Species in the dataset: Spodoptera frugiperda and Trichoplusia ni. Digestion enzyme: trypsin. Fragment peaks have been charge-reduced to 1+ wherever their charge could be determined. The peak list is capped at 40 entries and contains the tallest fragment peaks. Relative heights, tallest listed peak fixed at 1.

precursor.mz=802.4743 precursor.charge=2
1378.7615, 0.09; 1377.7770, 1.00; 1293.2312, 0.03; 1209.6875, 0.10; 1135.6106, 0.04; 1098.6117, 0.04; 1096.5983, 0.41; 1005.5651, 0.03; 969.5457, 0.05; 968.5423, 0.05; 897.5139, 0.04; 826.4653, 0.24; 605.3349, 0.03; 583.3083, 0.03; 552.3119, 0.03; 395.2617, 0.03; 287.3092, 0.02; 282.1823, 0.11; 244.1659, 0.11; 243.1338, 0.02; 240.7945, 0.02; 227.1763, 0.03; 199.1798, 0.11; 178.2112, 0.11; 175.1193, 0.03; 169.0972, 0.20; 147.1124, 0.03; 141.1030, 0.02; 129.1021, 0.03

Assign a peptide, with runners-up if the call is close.
LIPAIGAAAPIKDEPK
Posterior probability: 0.99

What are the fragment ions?
y1-H2O: 129.1021
int(PA-CO): 141.1030
y1: 147.1124
int(PA): 169.0972
a2: 199.1798
b2: 227.1763
y2: 244.1659
int(IPA): 282.1823
b4: 395.2617
int(PIKDE): 583.3083
y7: 826.4653
y8: 897.5139
y9: 968.5423
y9 isotope: 969.5457
y11: 1096.5983
y12: 1209.6875
y14: 1377.7770

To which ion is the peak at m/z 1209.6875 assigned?
The annotation at m/z 1209.6875 is y12, which stands for the last 12 residues (IGAAAPIKDEPK), charge 1+.

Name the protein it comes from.
MICOS complex subunit (LOC113492951, A0A7E5VE27, Trichoplusia ni), residues 15 to 30.

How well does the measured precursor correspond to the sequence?
Taking 802.4745 as the calculated m/z, the error equals -0.3 ppm.